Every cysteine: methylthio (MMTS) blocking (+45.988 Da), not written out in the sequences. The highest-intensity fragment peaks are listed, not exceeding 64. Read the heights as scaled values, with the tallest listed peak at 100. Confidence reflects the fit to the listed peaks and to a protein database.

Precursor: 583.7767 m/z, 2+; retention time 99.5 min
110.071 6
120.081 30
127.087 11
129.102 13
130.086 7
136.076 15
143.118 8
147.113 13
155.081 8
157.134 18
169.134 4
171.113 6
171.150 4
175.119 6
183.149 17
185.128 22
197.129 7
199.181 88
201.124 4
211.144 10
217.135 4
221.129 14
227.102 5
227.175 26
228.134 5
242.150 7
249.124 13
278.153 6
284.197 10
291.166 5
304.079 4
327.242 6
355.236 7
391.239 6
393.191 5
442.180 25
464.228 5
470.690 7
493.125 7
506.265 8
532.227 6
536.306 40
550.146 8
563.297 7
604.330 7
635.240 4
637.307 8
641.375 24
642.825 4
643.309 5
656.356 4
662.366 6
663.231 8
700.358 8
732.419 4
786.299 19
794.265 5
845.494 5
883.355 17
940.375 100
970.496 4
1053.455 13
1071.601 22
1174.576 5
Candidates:
  LLGPCMDIMK | confident
Mods: only the fixed ones
Molecular formula: C49H87N11O13S4
Precursor mass error: +1.8 ppm
Intensity explained: 51%
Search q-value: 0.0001
Protein match: cAMP-dependent protein kinase type II-alpha regulatory subunit (Prkar2a, P12368)
Position in protein: 367-376
Neutral mass: 1165.539 Da
Order not shown by the fragments: none
Assignments: 940.375 (y8) | 199.181 (a2) | 227.175 (b2) | 442.180 (y7(2+)) | 786.299 (y6) | 883.355 (y7) | 1053.455 (y9) | 147.113 (y1) | 129.102 (y1-H2O) | 127.087 (internal GP-CO) | 284.197 (b3) | 155.081 (internal GP) | 506.265 (y4) | 143.118 (internal LG-CO) | 637.307 (y5) | 493.125 (internal PCMD) | 470.690 (y8(2+)) | 130.086 (y1-NH3) | 171.113 (internal LG) | 278.153 (y2) | 391.239 (y3) | 304.079 (internal GPC)

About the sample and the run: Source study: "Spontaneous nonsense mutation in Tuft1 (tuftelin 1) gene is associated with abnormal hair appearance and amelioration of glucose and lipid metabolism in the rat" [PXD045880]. The sample originates from Rattus norvegicus. Enzyme: trypsin. Instrument and fragmentation method: Orbitrap Exploris 480, HCD.